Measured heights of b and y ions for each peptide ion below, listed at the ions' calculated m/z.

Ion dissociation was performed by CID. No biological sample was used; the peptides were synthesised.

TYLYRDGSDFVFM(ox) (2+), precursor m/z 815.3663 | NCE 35
265.118 3 b2
313.122 42 y2
378.202 3 b3
412.190 9 y3
541.266 2 b4
559.258 9 y4
609.775 3 b10^2
626.769 1 y10^2
659.309 7 b11^2
674.285 6 y5
683.311 18 y11^2
697.367 12 b5
732.843 12 b12^2
761.317 4 y6
764.842 2 y12^2
869.415 5 b7
933.366 8 y8
956.447 8 b8
1071.474 18 b9
1089.467 9 y9
1218.543 26 b10
1252.530 10 y10
1317.611 100 b11
1365.614 6 y11
1464.679 28 b12

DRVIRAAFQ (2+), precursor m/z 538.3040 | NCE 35
272.135 2 b2
294.145 3 y2
320.698 2 b5^2
391.735 2 b7^2
465.269 8 b8^2
480.791 100 y8^2
484.288 1 b4
592.320 2 y5
705.404 3 y6
804.473 6 y7
929.532 3 b8

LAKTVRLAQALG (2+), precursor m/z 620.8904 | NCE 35
185.128 2 b2
313.223 4 b3
388.219 3 y4
414.271 3 b4
427.285 2 b8^2
459.256 2 y5
491.314 18 b9^2
513.340 10 b5
526.832 53 b10^2
528.830 18 y10^2
564.348 6 y11^2
572.340 2 y6
583.374 100 b11^2
669.441 7 b6
728.441 6 y7
782.525 5 b7
827.510 6 y8
853.562 14 b8
928.557 14 y9
981.620 10 b9
1052.657 4 b10
1056.652 2 y10

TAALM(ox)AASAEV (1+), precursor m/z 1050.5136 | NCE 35
504.249 3 b5
547.272 3 y6
575.286 5 b6
646.323 14 b7
694.308 2 y7
733.355 9 b8
804.392 30 b9
807.392 3 y8
878.429 7 y9
933.435 100 b10